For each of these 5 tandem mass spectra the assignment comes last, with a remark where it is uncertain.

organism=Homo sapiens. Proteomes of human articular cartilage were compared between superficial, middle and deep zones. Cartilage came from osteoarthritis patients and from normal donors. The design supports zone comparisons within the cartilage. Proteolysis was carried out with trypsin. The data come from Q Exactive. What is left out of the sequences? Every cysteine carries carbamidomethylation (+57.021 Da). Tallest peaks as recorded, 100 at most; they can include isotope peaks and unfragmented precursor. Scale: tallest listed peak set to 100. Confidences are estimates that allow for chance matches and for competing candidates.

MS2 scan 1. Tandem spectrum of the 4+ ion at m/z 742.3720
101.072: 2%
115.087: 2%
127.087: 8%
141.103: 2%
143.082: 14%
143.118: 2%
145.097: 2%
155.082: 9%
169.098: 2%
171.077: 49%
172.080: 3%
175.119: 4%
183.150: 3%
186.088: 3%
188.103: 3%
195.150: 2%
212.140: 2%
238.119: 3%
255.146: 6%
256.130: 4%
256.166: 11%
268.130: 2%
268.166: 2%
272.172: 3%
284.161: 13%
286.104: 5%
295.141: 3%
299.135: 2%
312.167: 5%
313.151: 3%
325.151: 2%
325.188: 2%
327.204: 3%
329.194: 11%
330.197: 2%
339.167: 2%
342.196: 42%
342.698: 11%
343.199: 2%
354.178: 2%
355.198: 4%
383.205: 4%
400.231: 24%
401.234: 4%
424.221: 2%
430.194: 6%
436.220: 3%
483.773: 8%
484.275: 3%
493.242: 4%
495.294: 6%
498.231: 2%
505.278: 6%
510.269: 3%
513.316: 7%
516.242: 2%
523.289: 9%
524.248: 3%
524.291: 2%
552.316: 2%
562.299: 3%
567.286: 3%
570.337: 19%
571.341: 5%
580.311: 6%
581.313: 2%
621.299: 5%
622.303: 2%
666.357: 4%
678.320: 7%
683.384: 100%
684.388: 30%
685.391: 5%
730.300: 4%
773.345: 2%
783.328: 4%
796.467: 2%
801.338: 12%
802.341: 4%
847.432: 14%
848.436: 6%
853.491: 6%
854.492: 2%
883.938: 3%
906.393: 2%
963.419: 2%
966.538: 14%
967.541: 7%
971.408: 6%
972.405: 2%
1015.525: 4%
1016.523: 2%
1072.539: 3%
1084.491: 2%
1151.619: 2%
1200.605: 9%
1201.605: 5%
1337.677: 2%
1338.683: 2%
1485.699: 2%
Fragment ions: none made
Candidate sequences: no confident match
Measured neutral mass: 2965.459 Da

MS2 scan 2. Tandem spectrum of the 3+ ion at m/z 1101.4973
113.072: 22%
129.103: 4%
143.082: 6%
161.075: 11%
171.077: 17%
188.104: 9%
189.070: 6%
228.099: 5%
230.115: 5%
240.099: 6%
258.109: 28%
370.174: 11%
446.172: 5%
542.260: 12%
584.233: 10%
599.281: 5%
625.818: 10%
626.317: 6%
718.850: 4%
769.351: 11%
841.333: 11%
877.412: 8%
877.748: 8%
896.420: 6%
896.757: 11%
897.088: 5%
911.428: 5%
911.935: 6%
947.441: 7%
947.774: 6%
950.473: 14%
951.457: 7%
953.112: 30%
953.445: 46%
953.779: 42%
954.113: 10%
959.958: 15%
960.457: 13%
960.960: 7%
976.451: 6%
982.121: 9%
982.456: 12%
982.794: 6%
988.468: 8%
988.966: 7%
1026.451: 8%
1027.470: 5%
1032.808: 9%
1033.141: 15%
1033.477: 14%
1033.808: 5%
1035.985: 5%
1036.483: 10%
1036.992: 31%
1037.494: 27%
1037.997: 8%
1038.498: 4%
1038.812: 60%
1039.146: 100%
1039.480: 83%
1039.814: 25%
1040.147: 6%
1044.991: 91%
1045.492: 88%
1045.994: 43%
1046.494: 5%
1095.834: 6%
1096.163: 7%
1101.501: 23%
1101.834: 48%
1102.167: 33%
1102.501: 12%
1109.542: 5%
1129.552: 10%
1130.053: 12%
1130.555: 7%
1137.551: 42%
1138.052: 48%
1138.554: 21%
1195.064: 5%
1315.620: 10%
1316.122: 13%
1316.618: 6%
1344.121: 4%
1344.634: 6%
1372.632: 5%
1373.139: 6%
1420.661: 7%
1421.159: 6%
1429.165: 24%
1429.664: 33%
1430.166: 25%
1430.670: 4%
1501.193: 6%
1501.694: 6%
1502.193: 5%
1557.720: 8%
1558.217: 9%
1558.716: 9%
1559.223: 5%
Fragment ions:
- y10, 950.473
- y13 2+ +SGR, 625.818
- y15 2+ +GE, 718.850
- y19 2+, 911.428
- y20 2+ +P, 959.958
- y21 2+ +G, 988.468
- y22 2+ +P[Oxidation], 1044.991
- y24 2+ +GK, 1137.551
- y25 2+ +D, 1195.064
- y28 2+ +PGS, 1315.620
- y29 2+ +G, 1344.121
- y30 2+ +G, 1372.632
- y31 2+ +P[Oxidation], 1429.165
- y33 2+ +GS, 1501.193
- y34 2+ +P[Oxidation], 1557.720
- y34 3+, 1038.812
- b2 +GM, 189.070
- b5 +P[Oxidation]GS, 446.172
- y22-H2O 2+, 1035.985
- y22-NH3 2+, 1036.483
- y31-NH3 2+, 1420.661
- a2, 161.075
- parent 3+, 1101.501
- internal-P[Oxidation]G-CO, 143.082
- internal-P[Oxidation]G, 171.077
- internal-P[Oxidation]GG, 228.099
- internal-P[Oxidation]GS-H2O, 240.099
- internal-P[Oxidation]GS, 258.109
- internal-PGSDGK, 542.260
- y13 2+ 13C, 626.317
- y19 2+ 13C, 911.935
- y20 2+ 13C, 960.457
- y20 2+ 13C2, 960.960
- y21 2+ 13C, 988.966
- y34 3+ 13C, 1039.146
- y34 3+ 13C2, 1039.480
- y34 3+ 13C3, 1039.814
- y22 2+ 13C, 1045.492
- y22 2+ 13C2, 1045.994
- y22 2+ 13C3, 1046.494
- parent 3+ 13C, 1101.834
- parent 3+ 13C2, 1102.167
- parent 3+ 13C3, 1102.501
- y24 2+ 13C, 1138.052
- y24 2+ 13C2, 1138.554
- y28 2+ 13C, 1316.122
- y28 2+ 13C2, 1316.618
- y30 2+ 13C, 1373.139
- y31-NH3 2+ 13C, 1421.159
- y31 2+ 13C, 1429.664
- y31 2+ 13C2, 1430.166
- y31 2+ 13C3, 1430.670
- y33 2+ 13C, 1501.694
- y33 2+ 13C2, 1502.193
- y34 2+ 13C, 1558.217
- y34 2+ 13C2, 1558.716
- y34 2+ 13C3, 1559.223
Candidate sequences:
1) GMP[Oxidation]GSP[Oxidation]GGPGSDGKP[Oxidation]GPP[Oxidation]GSQGESGRP[Oxidation]GPP[Oxidation]GPSGPR - 65%
Measured neutral mass: 3301.470 Da

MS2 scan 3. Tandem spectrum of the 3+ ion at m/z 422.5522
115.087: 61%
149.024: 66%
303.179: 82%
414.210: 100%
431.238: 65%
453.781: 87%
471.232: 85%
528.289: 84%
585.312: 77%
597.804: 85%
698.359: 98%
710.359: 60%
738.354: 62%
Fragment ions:
- y3 +GAR, 303.179
- y4 +Q, 431.238
- y5 +P, 528.289
- y6 +G, 585.312
- y7 +P[Oxidation], 698.359
- y12 2+, 597.804
- b4, 414.210
- b5 +G, 471.232
- b8 +PP[Oxidation]G, 738.354
- a8, 710.359
Candidate sequences:
1) AGERGPP[Oxidation]GPQGAR - 75%
Measured neutral mass: 1264.635 Da

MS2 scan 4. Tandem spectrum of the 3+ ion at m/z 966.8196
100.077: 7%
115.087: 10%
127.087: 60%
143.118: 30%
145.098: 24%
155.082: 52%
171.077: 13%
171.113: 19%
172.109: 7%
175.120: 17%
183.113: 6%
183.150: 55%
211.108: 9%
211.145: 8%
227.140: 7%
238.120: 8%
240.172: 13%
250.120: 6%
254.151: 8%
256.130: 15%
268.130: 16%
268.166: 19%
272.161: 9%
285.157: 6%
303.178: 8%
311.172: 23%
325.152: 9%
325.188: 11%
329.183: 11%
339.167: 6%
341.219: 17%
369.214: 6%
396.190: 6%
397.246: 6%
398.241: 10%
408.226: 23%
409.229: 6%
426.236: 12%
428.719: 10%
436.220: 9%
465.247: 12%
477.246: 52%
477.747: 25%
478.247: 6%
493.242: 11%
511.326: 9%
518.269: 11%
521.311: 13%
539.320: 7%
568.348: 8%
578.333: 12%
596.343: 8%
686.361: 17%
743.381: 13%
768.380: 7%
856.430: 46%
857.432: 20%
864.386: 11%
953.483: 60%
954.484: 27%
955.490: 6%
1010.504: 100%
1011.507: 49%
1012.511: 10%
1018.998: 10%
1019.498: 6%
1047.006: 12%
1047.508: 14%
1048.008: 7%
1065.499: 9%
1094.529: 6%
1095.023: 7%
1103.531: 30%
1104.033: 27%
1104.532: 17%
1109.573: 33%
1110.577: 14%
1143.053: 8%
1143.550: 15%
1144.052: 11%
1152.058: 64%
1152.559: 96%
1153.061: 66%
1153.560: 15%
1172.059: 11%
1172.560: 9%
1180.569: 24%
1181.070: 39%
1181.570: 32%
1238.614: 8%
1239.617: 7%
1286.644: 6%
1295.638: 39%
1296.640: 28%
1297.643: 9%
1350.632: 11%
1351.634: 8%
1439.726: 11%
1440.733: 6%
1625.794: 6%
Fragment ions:
- y1 +R, 175.120
- y3 +GA, 303.178
- y6 +GSA, 518.269
- y8 +PA, 686.361
- y9 +G, 743.381
- y10 +P[Oxidation], 856.430
- y10 2+, 428.719
- y11 +P, 953.483
- y11 2+, 477.246
- y12 +G, 1010.504
- y13 +V, 1109.573
- y14 +E, 1238.614
- y15 +G, 1295.638
- y24 2+, 1047.006
- y25 2+ +P[Oxidation], 1103.531
- y26 2+ +P, 1152.058
- y27 2+ +G, 1180.569
- b2 +GL, 171.113
- b3 +T, 272.161
- b4 +G, 329.183
- b5 +P, 426.236
- b6 +I, 539.320
- b7 +G, 596.343
- y17-NH3 2+, 768.380
- y25-H2O 2+, 1094.529
- y26-H2O 2+, 1143.053
- y26-NH3 2+, 1143.550
- y27-NH3 2+, 1172.059
- b3-H2O, 254.151
- b4-H2O, 311.172
- b5-H2O, 408.226
- b6-H2O, 521.311
- b7-H2O, 578.333
- a2, 143.118
- a5, 398.241
- a6, 511.326
- a7, 568.348
- internal-GP-CO, 127.087
- internal-GP, 155.082
- internal-P[Oxidation]G, 171.077
- internal-PP[Oxidation]-CO, 183.113
- internal-PI-CO, 183.150
- internal-PP[Oxidation], 211.108
- internal-PI, 211.145
- internal-TGP-H2O, 238.120
- internal-TGP, 256.130
- internal-GPP[Oxidation], 268.130
- internal-GPI, 268.166
- internal-GPP[Oxidation]G, 325.152
- internal-GPIG, 325.188
- internal-P[Oxidation]GPA, 339.167
- internal-LTGP, 369.214
- internal-P[Oxidation]GPAG, 396.190
- internal-PP[Oxidation]GPA, 436.220
- internal-PP[Oxidation]GPAG, 493.242
- b5-H2O 13C, 409.229
- y11 2+ 13C, 477.747
- y11 2+ 13C2, 478.247
- y10 13C, 857.432
- y11 13C, 954.484
- y11 13C2, 955.490
- y12 13C, 1011.507
- y12 13C2, 1012.511
- y24 2+ 13C, 1047.508
- y24 2+ 13C2, 1048.008
- y25-H2O 2+ 13C, 1095.023
- y25 2+ 13C, 1104.033
- y25 2+ 13C2, 1104.532
- y13 13C, 1110.577
- y26-NH3 2+ 13C, 1144.052
- y26 2+ 13C, 1152.559
- y26 2+ 13C2, 1153.061
- y26 2+ 13C3, 1153.560
- y27-NH3 2+ 13C, 1172.560
- y27 2+ 13C, 1181.070
- y27 2+ 13C2, 1181.570
- y14 13C, 1239.617
- y15 13C, 1296.640
- y15 13C2, 1297.643
Candidate sequences:
1) GLTGPIGPP[Oxidation]GP[Oxidation]AGANGEKGEVGPP[Oxidation]GPAGSAGAR - 70%
Measured neutral mass: 2897.437 Da

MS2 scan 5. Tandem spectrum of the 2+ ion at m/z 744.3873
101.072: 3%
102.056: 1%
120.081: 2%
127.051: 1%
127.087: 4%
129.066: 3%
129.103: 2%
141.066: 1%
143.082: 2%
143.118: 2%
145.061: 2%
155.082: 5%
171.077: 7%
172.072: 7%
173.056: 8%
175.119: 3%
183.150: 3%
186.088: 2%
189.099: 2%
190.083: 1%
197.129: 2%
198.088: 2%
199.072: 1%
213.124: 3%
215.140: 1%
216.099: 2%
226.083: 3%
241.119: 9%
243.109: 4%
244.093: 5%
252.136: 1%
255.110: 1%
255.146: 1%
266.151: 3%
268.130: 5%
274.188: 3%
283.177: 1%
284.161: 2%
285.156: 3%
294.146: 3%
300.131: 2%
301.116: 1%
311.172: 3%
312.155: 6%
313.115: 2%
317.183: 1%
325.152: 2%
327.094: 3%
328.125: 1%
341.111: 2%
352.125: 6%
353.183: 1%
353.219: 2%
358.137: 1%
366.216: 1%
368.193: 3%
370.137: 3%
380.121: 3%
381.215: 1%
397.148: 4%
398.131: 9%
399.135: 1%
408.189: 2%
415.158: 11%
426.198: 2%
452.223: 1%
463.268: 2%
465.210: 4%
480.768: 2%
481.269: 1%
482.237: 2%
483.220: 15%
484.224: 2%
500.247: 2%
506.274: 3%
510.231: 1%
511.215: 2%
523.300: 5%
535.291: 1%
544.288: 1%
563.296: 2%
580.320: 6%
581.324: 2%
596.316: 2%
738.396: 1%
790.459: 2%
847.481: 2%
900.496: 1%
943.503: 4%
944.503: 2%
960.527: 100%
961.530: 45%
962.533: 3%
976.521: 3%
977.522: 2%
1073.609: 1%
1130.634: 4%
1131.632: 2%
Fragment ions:
- y1 +R, 175.119
- y5, 523.300
- y6 +G, 580.320
- y8 +PI, 790.459
- y9 +G, 847.481
- y10 +P[Oxidation], 960.527
- y10 2+, 480.768
- y11 +I, 1073.609
- y12 +G, 1130.634
- b2 +DG, 173.056
- b3 +A, 244.093
- b4 +N, 358.137
- b5 +G, 415.158
- y2-NH3, 255.146
- y5-NH3, 506.274
- y6-NH3, 563.296
- y10-NH3, 943.503
- b3-H2O, 226.083
- b4-NH3, 341.111
- b5-H2O, 397.148
- b5-NH3, 398.131
- b6-H2O, 510.231
- b6-NH3, 511.215
- a2, 145.061
- a3, 216.099
- internal-GA-CO, 101.072
- internal-GP-CO, 127.087
- internal-GA, 129.066
- internal-P[Oxidation]G-CO, 143.082
- internal-GP, 155.082
- internal-P[Oxidation]G, 171.077
- internal-NG, 172.072
- internal-AN, 186.088
- internal-GAN, 243.109
- internal-GPP, 252.136
- internal-P[Oxidation]GP, 268.130
- internal-GIP[Oxidation], 284.161
- internal-NGI, 285.156
- internal-GANG, 300.131
- internal-IP[Oxidation]GP, 381.215
- internal-P[Oxidation]GPIGP, 535.291
- b5-NH3 13C, 399.135
- y10 2+ 13C, 481.269
- y6 13C, 581.324
- y10-NH3 13C, 944.503
- y10 13C, 961.530
- y10 13C2, 962.533
- y12 13C, 1131.632
Candidate sequences:
1) DGANGIP[Oxidation]GPIGPPGPR - 90%
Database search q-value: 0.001
Organism: Homo sapiens
Measured neutral mass: 1486.760 Da